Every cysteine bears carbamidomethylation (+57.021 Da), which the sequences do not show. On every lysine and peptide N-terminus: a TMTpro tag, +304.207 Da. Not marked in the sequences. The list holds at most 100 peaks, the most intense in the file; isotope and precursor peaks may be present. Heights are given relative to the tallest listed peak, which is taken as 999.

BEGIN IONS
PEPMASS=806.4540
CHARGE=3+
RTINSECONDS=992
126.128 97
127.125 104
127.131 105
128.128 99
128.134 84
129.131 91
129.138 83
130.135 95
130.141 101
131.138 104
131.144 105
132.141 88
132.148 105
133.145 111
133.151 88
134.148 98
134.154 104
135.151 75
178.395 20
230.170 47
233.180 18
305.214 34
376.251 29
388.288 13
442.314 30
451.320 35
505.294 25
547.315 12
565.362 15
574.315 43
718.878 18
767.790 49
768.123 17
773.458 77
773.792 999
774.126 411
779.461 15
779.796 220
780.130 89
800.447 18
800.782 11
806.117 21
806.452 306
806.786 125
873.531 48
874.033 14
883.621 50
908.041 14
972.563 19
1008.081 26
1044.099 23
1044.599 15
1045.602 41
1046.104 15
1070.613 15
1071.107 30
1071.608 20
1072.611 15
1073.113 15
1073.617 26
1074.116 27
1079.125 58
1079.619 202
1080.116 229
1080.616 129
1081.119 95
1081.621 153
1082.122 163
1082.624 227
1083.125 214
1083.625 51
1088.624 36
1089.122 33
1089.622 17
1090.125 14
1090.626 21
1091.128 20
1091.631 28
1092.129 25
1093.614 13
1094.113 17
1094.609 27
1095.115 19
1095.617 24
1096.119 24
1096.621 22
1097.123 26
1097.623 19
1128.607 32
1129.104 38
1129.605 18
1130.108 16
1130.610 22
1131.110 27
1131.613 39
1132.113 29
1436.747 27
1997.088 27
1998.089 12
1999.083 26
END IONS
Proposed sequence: AES(ph)GKEEDKK
Chance of being right: 99%
Alternative assignments: -
Theoretical neutral mass: 2416.3357 Da
Precursor mass error: +1.8 ppm
Explained intensity: 57%
Bond coverage: 5 of 9
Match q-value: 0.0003
Protein's organism: Homo sapiens
Observed mass: 2416.340 Da
Peaks accounted for: 773.792 -> parent-98(3+); 774.126 -> parent-98(3+) isotope; 806.452 -> parent(3+); 806.786 -> parent(3+) isotope; 133.145 -> tag reporter; 127.131 -> tag reporter; 131.144 -> tag reporter; 132.148 -> tag reporter; 127.125 -> tag reporter; 134.154 -> tag reporter; 131.138 -> tag reporter; 130.141 -> tag reporter; 128.128 -> tag reporter; 134.148 -> tag reporter; 126.128 -> tag reporter; 130.135 -> tag reporter; 129.131 -> tag reporter; 133.151 -> tag reporter; 132.141 -> tag reporter; 128.134 -> tag reporter; 129.138 -> tag reporter; 135.151 -> tag reporter; 883.621 -> y_2; 873.531 -> y_7(2+); 574.315 -> b_3-98; 451.320 -> y_1; 305.214 -> whole tag; 442.314 -> y_2(2+); 376.251 -> b_1; 1436.747 -> b_8-98; 505.294 -> b_2; 972.563 -> y_9-98(2+); 718.878 -> b_8-98(2+); 800.447 -> parent-18(3+); 874.033 -> y_7(2+) isotope; 908.041 -> y_8-98(2+); 800.782 -> parent-18(3+) isotope

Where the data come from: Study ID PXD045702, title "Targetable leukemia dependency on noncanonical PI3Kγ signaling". The origin of the sample is Homo sapiens. Experimental condition: extract: phosphopeptide enrichment (Fe-NTA). Enzyme: trypsin. Precursors were fragmented using HCD; instrument: Orbitrap Fusion Lumos.